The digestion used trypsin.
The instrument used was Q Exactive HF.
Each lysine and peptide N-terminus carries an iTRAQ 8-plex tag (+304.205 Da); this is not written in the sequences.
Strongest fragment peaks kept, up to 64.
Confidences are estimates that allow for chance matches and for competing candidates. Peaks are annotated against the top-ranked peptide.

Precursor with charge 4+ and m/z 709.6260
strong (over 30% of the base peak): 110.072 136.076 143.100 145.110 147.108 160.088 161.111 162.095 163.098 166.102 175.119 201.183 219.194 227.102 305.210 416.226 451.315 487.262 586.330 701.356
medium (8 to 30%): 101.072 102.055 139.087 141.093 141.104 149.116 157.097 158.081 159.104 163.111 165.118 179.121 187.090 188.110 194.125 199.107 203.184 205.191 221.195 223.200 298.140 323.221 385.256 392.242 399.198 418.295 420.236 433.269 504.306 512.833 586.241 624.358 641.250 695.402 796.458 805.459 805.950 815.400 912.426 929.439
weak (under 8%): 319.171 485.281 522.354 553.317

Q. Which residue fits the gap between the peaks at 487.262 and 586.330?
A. A gap of 99.068 fits valine (V), residue mass 99.068.

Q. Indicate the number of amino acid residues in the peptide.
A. Its length is 22 residues.

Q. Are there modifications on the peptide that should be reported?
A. No, there is none to report.

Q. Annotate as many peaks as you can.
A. {"175.119": "y1 +R", "319.171": "y3 +GS", "160.088": "y3++", "416.226": "y4 +P", "487.262": "y5 +A", "586.330": "y6 +V", "701.356": "y7 +D", "815.400": "y8 +N", "929.439": "y9 +N", "392.242": "b1 +S", "512.833": "b4++ +LSK", "805.459": "b10++", "399.198": "y4-NH3", "912.426": "y9-NH3", "796.458": "b10-H2O++", "298.140": "int PEA", "586.241": "int PSQASD", "641.250": "int PEANND", "101.072": "imm(Q)", "102.055": "imm(E)", "305.210": "cleaved tag"}

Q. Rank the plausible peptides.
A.
1. SLSKPSQASDPEANNDVAPGSR (prob. 0.90)

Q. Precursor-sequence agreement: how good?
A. The calculated m/z equals 709.6228; accordingly, the error equals +4.5 ppm.

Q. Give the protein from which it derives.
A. Protein 4.1-like (A0A3Q1GIK8), residues 671 to 692 (shared; other genes: 2).